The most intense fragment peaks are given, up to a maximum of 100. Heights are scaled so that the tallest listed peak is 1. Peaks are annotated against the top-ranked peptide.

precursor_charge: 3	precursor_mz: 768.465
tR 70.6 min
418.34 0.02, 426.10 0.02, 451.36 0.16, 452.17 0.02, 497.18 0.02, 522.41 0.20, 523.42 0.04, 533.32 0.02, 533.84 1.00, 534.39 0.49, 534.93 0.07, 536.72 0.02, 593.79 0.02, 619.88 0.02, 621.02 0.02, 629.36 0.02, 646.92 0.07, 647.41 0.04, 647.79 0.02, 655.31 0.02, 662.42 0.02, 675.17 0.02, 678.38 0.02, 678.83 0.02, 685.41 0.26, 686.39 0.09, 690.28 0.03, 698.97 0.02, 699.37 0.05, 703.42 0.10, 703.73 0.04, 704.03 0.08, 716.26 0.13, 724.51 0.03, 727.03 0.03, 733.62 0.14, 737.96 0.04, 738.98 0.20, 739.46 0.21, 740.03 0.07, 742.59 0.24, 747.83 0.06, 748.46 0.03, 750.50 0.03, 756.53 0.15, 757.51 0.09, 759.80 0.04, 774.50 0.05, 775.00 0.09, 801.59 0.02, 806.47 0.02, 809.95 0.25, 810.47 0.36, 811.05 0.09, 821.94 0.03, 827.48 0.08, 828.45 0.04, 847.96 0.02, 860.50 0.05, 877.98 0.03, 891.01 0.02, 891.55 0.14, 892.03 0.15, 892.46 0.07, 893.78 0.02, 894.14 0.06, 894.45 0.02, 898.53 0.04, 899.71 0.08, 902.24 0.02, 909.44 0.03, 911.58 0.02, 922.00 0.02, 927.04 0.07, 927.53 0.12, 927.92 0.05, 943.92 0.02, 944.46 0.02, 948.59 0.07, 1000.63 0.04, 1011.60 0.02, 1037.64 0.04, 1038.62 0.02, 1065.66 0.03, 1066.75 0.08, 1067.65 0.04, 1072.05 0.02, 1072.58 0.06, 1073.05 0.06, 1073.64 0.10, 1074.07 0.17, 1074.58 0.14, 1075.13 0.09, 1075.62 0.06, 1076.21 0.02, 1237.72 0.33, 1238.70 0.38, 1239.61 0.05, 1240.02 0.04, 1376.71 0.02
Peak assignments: 451.36 y1; 522.41 y2; 685.41 y3; 756.53 y4; 827.48 y5; 898.53 y6; 1011.60 y7; 1237.72 y9; 418.34 b1; 1066.75 b4; 533.84 b4^2; 646.92 b6^2; 703.42 b7^2; 738.98 b8^2; 774.50 b9^2; 809.95 b10^2; 891.55 b11^2; 927.53 b12^2; 452.17 y1 M+1; 523.42 y2 M+1; 686.39 y3 M+1; 757.51 y4 M+1; 828.45 y5 M+1; 1067.65 b4 M+1
Top hit: (tmtpro)-LK(tmtpro)TDPELAAAYAK(tmtpro)
Probability correct: 99%
Modifications: a TMTpro tag on the N-terminus, a TMTpro tag on K2 and a TMTpro tag on K13
Bonds covered: 9 of 12
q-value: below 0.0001
Protein: Putative toxin to DivIC (KY5_3291c, A0A291Q9D8)
Protein positions: 90-102
Neutral mass: 2302.373 Da

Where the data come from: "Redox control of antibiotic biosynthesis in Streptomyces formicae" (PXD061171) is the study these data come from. The sample was taken from Streptomyces formicae. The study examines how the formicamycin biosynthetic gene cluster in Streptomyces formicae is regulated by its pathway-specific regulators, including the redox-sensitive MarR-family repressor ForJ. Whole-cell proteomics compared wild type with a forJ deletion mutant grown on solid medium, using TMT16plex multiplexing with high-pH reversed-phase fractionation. Conditions of this sample: material: whole-cell biomass; medium: SFM agar; time: 5 days growth. The proteins underwent trypsin digestion. Mass spectrometer: Orbitrap Eclipse. Fragmentation method: CID. The fragment scans are low resolution (about ±0.5 m/z).